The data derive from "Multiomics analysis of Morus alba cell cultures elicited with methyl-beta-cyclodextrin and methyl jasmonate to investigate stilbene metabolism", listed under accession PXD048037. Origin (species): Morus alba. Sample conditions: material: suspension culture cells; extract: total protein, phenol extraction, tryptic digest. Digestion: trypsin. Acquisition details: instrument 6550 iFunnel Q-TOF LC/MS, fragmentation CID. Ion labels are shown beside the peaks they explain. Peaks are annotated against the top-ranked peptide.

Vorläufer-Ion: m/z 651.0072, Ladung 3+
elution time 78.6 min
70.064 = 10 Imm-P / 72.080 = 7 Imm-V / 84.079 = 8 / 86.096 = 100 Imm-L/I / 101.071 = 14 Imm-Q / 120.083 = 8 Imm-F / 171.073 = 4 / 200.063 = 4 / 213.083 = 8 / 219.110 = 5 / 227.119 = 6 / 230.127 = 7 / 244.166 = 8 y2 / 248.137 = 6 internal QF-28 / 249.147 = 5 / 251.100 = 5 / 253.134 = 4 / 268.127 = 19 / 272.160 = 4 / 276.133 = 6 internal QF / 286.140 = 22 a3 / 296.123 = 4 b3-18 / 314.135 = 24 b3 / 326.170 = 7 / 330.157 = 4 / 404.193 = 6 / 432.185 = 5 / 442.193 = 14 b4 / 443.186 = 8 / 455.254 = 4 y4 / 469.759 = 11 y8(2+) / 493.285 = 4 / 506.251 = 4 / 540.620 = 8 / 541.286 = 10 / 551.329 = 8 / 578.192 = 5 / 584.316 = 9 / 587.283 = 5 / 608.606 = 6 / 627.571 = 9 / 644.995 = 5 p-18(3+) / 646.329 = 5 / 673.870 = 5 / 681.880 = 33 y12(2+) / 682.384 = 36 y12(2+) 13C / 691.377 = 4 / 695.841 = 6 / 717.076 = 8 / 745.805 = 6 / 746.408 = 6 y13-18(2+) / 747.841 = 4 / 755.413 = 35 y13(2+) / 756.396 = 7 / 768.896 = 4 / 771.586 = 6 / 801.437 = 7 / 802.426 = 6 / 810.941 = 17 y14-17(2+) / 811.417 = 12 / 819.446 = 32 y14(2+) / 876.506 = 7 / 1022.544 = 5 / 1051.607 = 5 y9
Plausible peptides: {"[Formyl]-DGIQFPDVIHAFKPNPK": 0.35}